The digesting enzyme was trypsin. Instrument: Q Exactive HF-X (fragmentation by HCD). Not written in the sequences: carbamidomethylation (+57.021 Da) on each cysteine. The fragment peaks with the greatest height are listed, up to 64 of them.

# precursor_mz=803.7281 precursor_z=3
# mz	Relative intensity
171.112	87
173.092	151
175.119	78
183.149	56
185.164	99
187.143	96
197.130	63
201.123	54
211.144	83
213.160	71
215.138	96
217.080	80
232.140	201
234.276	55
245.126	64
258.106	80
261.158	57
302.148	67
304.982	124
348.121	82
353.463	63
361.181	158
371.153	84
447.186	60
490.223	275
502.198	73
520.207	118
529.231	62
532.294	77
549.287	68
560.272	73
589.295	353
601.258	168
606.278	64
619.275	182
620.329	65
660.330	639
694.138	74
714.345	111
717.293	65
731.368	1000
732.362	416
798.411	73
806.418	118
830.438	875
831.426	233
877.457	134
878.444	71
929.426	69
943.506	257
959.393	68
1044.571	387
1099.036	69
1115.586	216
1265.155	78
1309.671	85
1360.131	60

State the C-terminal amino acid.
Arginine (R).

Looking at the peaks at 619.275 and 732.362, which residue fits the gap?
The residue matching the gap of 113.087 is leucine or isoleucine (L/I), residue mass 113.084.

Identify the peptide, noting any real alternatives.
TASEMVLADDNFATIVAAVEEGR
Conf.: firm

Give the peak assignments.
171.112  int(VA)
173.092  b2
175.119  y1
185.164  int(VL-CO)
187.143  int(TI-CO)
197.130  int(TI-H2O)
213.160  int(VL)
215.138  int(TI)
217.080  int(SE)
232.140  y2
348.121  int(SEM)
361.181  y3
371.153  b4-H2O
490.223  y4
502.198  b5-H2O
520.207  b5
589.295  y5
601.258  b6-H2O
619.275  b6
660.330  y6
714.345  b7-H2O
731.368  y7
732.362  b7
830.438  y8
943.506  y9
1044.571  y10
1115.586  y11

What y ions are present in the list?
y1, y2, y3, y4, y5, y6, y7, y8, y9, y10 and y11.

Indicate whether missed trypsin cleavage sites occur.
Missed sites: 0.

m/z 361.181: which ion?
m/z 361.181 represents y3, namely the last 3 residues (EGR), charge 1+.